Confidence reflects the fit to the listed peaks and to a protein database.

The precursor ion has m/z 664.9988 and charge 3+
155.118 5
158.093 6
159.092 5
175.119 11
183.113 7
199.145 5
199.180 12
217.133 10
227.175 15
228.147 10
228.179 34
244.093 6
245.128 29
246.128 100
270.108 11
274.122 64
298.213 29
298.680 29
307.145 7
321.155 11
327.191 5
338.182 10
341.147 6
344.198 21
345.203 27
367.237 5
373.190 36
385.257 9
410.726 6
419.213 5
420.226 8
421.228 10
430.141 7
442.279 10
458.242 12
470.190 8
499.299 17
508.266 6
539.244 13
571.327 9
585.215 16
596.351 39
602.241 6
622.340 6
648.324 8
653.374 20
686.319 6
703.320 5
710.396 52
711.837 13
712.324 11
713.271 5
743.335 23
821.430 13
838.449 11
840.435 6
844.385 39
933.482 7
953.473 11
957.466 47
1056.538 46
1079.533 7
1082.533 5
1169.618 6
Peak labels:
ion	m/z
y1-NH3	158.093
y1	175.119
a2	199.180
b2	227.175
GDA internal	244.093
PGD internal	270.108
b3	298.213
y6 2+	298.680
y7 2+	327.191
PGDA internal	341.147
y3	385.257
C[+57.0215]PGD internal	430.141
y4	442.279
LALC[+57.0215] internal	458.242
PGDAE internal	470.190
y5	499.299
b5	571.327
PGDAED internal	585.215
y6	596.351
y7	653.374
y15-NH3 2+	703.320
y8	710.396
y15 2+	711.837
y9-NH3	821.430
y9	838.449
b8	840.435
y10	953.473
y11	1082.533
Proposed sequence: LLALC[+57.0215]PGDAEDQGGPGGPLR [99%]
Formula: C84H137N25O29S | Monoisotopic mass: 1991.9735 Da | Mass error: +0.5 ppm | Bonds covered: 14 of 19 | Neutral mass: 1991.975 Da | Order not fixed by the main ion series: L4-C5, P6-D8, P18-L19

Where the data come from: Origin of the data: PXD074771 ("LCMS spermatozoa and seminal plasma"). Species sampled: Equus caballus. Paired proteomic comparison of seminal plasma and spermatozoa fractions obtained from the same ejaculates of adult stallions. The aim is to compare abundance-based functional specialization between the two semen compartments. Proteins were proteolysed with trypsin. Acquired on Q Exactive HF with HCD.